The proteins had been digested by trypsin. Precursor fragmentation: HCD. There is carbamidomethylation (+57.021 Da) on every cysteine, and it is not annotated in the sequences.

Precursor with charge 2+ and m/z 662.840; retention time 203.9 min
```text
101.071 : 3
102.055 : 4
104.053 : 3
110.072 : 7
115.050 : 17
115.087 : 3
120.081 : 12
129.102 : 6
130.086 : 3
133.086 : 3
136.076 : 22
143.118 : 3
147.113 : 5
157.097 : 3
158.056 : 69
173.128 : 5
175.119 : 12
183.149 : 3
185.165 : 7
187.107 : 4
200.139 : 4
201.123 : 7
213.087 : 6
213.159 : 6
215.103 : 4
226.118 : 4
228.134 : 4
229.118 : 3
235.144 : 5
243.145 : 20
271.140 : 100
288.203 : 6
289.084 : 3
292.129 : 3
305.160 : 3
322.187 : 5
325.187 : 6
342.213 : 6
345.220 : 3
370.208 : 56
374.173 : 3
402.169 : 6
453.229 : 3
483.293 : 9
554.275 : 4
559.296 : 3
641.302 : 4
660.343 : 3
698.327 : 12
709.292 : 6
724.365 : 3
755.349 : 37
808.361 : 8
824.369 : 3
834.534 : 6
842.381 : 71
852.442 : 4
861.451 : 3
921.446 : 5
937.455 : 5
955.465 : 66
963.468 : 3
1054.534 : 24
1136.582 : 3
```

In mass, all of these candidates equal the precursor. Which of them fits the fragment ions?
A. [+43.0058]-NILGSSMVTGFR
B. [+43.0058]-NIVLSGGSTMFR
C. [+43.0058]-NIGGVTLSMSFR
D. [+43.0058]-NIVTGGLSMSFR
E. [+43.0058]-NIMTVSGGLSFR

[+43.0058]-NIVLSGGSTMFR, candidate B. In terms of matched b and y ions, the counts are 5 for A, 14 for B, 5 for C, 7 for D and 5 for E.

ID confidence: very high
Peak labels: y1 +R = 175.119, y2 +F = 322.187, y3 +M = 453.229, y4 +T = 554.275, y5 +S = 641.302, y6 +G = 698.327, y7 +G = 755.349, y8 +S = 842.381, y9 +L = 955.465, y10 +V = 1054.534, b1 +[+43.0058]-N = 158.056, b2 +I = 271.140, b3 +V = 370.208, b4 +L = 483.293, y2-NH3 = 305.160, y8-H2O = 824.369, y9-H2O = 937.455, a2 = 243.145, a3 = 342.213, int(GG) = 115.050, int(LS-CO) = 173.128, int(IV-CO) = 185.165, int(LS) = 201.123, int(IV) = 213.159, imm(M) = 104.053, imm(F) = 120.081